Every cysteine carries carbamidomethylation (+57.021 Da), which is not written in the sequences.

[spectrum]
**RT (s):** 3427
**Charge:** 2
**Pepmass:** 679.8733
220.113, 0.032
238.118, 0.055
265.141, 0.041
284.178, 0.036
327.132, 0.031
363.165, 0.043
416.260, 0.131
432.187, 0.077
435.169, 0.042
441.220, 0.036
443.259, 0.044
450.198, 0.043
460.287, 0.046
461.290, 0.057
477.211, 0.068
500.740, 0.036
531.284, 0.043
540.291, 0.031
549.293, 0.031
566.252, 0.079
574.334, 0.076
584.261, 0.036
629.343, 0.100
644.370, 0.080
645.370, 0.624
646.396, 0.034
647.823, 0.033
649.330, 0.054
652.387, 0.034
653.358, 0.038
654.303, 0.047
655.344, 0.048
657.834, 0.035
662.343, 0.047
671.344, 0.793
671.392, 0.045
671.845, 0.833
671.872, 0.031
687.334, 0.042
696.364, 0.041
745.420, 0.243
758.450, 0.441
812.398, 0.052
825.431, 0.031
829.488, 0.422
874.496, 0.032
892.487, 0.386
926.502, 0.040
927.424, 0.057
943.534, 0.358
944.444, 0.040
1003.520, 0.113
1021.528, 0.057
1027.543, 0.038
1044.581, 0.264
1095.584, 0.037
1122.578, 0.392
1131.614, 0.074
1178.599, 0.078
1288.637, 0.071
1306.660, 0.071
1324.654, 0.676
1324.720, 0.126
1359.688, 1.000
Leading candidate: GGLSTNALANAITR
Confidence: very strong
PTMs: none
Elemental formula: C56H99N19O20
Bonds covered: 8 of 13
Protein: Inter-alpha-trypsin inhibitor heavy chain H3-like (LOC116041553, A0A8C9ZUM7)
Observed mass: 1357.732 Da
Annotated peaks: 443.259 y4-NH3; 460.287 y4; 574.334 y5; 584.261 b7-NH3; 645.370 y6; 696.364 b8-H2O; 758.450 y7; 829.488 y8; 926.502 y9-NH3; 943.534 y9; 1027.543 y10-NH3; 1044.581 y10; 1131.614 y11

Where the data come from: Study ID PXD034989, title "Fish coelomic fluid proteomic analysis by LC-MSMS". Protein cleavage by trypsin. Instrument for these spectra: timsTOF Pro.